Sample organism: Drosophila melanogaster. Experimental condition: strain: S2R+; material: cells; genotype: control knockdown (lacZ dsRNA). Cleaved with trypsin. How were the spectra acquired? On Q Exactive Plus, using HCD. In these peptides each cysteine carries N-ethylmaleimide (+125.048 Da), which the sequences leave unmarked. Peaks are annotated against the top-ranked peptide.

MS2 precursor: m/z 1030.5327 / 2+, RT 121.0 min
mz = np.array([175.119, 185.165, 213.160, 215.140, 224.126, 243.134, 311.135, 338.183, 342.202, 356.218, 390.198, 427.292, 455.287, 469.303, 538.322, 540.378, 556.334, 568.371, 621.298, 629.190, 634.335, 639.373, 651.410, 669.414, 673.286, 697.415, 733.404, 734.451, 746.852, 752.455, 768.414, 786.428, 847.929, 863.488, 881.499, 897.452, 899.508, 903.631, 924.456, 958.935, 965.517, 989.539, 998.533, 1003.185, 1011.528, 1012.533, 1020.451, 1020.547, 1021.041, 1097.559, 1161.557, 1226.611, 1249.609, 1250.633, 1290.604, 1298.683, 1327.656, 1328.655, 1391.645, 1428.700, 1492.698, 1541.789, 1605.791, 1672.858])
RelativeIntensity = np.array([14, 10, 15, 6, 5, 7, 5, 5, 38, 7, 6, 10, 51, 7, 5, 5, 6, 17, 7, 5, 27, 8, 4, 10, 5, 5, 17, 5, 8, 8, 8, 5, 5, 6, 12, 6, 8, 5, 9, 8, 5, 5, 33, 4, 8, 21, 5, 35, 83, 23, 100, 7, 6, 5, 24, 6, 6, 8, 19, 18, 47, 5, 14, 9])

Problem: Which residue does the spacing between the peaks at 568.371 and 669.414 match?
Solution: Between the peaks lies a gap of 101.043, matching threonine (T), for which the residue mass is 101.048.

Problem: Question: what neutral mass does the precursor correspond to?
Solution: The m/z less the proton mass (1.00728), all multiplied by 2, is 2059.051 Da.

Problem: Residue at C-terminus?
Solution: Arginine [R].

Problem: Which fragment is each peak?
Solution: 175.12 y1+ +R; 634.34 y5+; 733.40 y6+ +V; 1161.56 y10+; 1290.60 y11+ +E; 1391.65 y12+ +T; 1492.70 y13+ +T; 746.85 y13++; 1605.79 y14+ +I; 924.46 y16++ +EL; 213.16 b2+ +LV; 342.20 b3+ +E; 455.29 b4+ +L; 568.37 b5+ +I; 669.41 b6+ +T; 899.51 b8+ +TE; 1327.66 b12+; 1097.56 y10-CH4SO+; 1428.70 y13-CH4SO+; 1541.79 y14-CH4SO+; 651.41 b6-H2O+; 752.46 b7-H2O+; 881.50 b8-H2O+; 185.17 a2+; 427.29 a4+; 540.38 a5+; 998.53 precursor-CH4SO++; 215.14 int. IT; 243.13 int. EL; 356.22 int. ELI; 1328.66 b12+ M+1

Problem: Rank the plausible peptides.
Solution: LVELITTEPSEDVPM[Oxidation]SKR (firm, 99%)

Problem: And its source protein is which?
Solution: Fiery mountain, isoform D (fmt, M9PEH8), residues 57 to 74.

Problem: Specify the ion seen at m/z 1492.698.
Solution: m/z 1492.698 is y13+: the last 13 residues (TTEPSEDVPMSKR), charge 1+.